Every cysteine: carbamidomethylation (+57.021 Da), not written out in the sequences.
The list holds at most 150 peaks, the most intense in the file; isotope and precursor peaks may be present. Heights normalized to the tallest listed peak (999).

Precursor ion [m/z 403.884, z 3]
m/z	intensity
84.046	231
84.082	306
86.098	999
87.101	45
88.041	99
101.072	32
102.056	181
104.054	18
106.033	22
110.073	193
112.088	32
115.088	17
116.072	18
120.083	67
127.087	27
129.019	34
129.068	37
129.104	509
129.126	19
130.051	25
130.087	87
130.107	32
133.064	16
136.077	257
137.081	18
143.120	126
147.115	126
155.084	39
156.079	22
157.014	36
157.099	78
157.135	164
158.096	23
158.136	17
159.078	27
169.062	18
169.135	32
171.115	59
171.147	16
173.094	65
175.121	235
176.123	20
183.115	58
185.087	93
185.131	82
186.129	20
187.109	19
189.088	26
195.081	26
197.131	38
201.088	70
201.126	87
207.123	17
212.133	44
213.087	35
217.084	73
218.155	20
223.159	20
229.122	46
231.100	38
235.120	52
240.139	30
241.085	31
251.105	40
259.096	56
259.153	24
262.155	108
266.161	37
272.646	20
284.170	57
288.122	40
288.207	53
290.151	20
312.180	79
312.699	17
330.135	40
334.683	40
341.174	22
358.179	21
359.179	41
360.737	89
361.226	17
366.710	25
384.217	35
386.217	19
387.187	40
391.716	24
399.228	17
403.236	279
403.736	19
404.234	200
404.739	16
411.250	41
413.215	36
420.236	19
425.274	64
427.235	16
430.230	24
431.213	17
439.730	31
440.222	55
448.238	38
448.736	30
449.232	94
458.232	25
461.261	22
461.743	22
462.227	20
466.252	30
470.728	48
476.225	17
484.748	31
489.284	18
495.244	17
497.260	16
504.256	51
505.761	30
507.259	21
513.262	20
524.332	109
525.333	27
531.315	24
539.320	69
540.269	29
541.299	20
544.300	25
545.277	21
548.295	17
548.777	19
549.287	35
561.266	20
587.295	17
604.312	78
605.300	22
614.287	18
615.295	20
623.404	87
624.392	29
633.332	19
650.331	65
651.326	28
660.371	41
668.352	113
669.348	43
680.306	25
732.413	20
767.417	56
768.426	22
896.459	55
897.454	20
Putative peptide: LAEEVEQVHR
Conf.: 99%
Mods: none | Calculated mass: 1208.6149 Da | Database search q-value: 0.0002 | Taxon: Homo sapiens | Observed mass: 1208.630 Da | Cleavage: one end was not made by the enzyme | Order not shown by the fragments: none
Peak annotations: Imm-E-H2O (84.046), Imm-L/I (86.098), Imm-L/I 13C (87.101), Imm-Q (101.072), Imm-E (102.056), Imm-H (110.073), Imm-R-NH3 (112.088), a2 (157.135), y1-NH3 (158.096), y1 (175.121), y1 13C (176.123), b2 (185.131), y2 (312.180), internal AEE (330.135), y5^2+ (334.683), y6^2+ (384.217), y3 (411.250), y7-H2O^2+ (439.730), y7-NH3^2+ (440.222), y8-H2O^2+ (504.256), y8^2+ (513.262), y4 (539.320), y9-NH3^2+ (540.269), y9^2+ (548.777), y5-H2O (650.331), y5-NH3 (651.326), y5 (668.352), y6 (767.417), y6 13C (768.426), y7 (896.459), y7 13C (897.454)

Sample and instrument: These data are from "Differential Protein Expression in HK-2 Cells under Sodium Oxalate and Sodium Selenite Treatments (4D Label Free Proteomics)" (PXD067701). The sample material stems from Homo sapiens. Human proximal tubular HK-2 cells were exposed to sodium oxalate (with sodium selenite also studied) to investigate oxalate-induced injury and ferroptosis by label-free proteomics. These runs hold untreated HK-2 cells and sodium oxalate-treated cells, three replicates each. Sample details: strain: HK-2; material: cells; treatment: sodium oxalate. The digest was prepared with trypsin. The fragmentation method was HCD, and the measurements were made on Q Exactive.